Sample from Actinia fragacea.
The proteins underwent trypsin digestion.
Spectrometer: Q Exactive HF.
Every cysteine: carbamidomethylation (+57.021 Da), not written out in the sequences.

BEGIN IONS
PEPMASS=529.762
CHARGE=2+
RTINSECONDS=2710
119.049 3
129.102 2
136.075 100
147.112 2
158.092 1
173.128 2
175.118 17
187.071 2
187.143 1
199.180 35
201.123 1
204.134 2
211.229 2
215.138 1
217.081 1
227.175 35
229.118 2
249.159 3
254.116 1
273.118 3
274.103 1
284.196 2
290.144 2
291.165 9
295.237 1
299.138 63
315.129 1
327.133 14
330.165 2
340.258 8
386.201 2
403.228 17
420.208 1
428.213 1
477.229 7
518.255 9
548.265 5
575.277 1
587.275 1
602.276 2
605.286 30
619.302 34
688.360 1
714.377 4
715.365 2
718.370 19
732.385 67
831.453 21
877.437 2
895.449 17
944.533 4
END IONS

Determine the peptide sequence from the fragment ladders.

Precursor record: m/z 529.762 | charge 2+ | neutral mass 1057.509 Da.

y series from the C-terminal end, starting value H2O + H+ (19.018):
y1 175.118: +156.100 = R
y2 290.144: +115.026 = D
y3 403.228: +113.084 = L/I
y4 518.255: +115.027 = D
y5 619.302: +101.047 = T
y6 732.385: +113.083 = L/I
y7 895.449: +163.064 = Y
Intact peptide (MH+) less the final y ion: 163.07 = Y

We match the spectrum to YYLTDLDR, calculated mass 1057.508 Da. The ladders do not distinguish L from I.

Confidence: 99%
Peak assignments:
136.075 → Imm-Y
158.092 → y1-NH3
175.118 → y1
187.143 → LT-CO internal
201.123 → DL-CO internal
215.138 → LT internal
217.081 → TD internal
229.118 → DL internal
273.118 → y2-NH3
290.144 → y2
299.138 → a2
327.133 → b2
330.165 → LTD internal
386.201 → y3-NH3
403.228 → y3
518.255 → y4
602.276 → y5-NH3
619.302 → y5
714.377 → y6-H2O
715.365 → y6-NH3
732.385 → y6
877.437 → y7-H2O
895.449 → y7